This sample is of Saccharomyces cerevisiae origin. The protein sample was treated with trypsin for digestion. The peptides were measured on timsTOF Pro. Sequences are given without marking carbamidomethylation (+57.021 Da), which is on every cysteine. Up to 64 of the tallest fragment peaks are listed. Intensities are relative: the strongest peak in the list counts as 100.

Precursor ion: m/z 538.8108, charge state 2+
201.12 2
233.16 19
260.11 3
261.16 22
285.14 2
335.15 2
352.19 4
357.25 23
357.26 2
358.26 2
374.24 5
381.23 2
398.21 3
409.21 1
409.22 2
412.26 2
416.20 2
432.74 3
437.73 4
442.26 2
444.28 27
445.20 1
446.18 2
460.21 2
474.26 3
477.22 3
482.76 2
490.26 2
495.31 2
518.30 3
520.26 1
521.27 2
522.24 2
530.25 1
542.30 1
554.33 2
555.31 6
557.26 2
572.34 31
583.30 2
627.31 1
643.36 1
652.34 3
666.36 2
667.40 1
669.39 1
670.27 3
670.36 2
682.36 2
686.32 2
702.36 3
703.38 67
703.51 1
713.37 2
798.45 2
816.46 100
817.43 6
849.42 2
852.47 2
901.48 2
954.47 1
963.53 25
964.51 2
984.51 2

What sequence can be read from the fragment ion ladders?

At charge 2+, a precursor m/z of 538.8108 gives a neutral mass of 1075.607 Da.

Reading from the C-terminal end, the y series starts at water plus a proton (19.018):
y(n) 357.25: +338.23 = an unassigned stretch
y(n) 444.28: +87.03 = S
y(n) 572.34: +128.06 = Q
y(n) 703.38: +131.04 = M
y(n) 816.46: +113.08 = L/I
y(n) 963.53: +147.07 = F
What is left from the last y ion to MH+: 113.08 = L/I

b ladder, read from the N-terminal end, beginning with a proton (1.007):
b2 261.16: +260.15 = a mass that would fit F + L/I
b3 374.24: +113.08 = L/I
b(n) 817.43: +443.19 = an unassigned stretch
From the final b ion to the full peptide (MH+, water subtracted): 241.17 = a mass that would fit K + L/I

The complement of y 357.25 lies 97.06 from b 817.43: P

Combined: LFLMQSP[gap 241.17]. These steps give only the mass of each gap. Each L may be isoleucine.

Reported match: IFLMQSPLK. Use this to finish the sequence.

LK accounts for the 241.17 gap (calc. 241.179).
Total: 1075.610 Da calculated, 1075.607 Da from the precursor.

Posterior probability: 0.99
Assigned peaks: 357.25 y3 +PLK; 444.28 y4 +S; 572.34 y5 +Q; 703.38 y6 +M; 352.19 y6²⁺; 816.46 y7 +L; 963.53 y8 +F; 261.16 b2 +IF; 374.24 b3 +L; 817.43 b7; 554.33 y5-H2O; 555.31 y5-NH3; 798.45 y7-H2O; 702.36 b6-H2O; 233.16 a2; 520.26 internal FLMQ